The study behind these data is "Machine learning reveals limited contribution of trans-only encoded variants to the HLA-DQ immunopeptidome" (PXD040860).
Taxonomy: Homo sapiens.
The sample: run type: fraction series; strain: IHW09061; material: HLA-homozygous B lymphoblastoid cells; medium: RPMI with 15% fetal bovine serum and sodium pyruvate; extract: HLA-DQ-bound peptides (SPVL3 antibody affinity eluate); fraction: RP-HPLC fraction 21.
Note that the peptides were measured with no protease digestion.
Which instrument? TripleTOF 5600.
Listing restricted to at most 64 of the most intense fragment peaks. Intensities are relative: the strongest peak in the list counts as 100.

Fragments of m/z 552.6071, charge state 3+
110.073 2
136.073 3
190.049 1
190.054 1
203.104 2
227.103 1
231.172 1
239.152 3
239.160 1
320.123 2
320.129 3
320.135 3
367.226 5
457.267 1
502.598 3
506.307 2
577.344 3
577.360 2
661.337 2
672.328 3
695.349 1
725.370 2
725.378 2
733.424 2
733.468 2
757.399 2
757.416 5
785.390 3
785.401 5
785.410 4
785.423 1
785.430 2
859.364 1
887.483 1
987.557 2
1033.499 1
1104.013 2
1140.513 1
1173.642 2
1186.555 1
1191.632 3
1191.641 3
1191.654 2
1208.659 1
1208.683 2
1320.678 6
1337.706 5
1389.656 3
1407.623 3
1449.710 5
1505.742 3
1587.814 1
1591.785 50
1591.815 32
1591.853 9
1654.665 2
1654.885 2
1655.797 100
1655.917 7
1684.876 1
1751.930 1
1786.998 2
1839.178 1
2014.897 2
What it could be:
  [+42.0106]-M[+15.9949]EEGFRDRAAFIR (90%)
Precursor mass error: +6.6 ppm
Cleavages seen: 6 of 12
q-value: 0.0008
Source protein: Synaptic vesicle glycoprotein 2A (SV2A, Q7L0J3)
Species: Homo sapiens
Assigned peaks:
p	1655.797
y11-NH3	1320.678
y12-NH3	1449.710
y6 2+	367.226
y11	1337.706
y5	577.344
y10-NH3	1191.641
y12-NH3 2+	725.370
y8-NH3	987.557
y4	506.307
b1	190.054
b7-CH4SO	859.364
y10	1208.659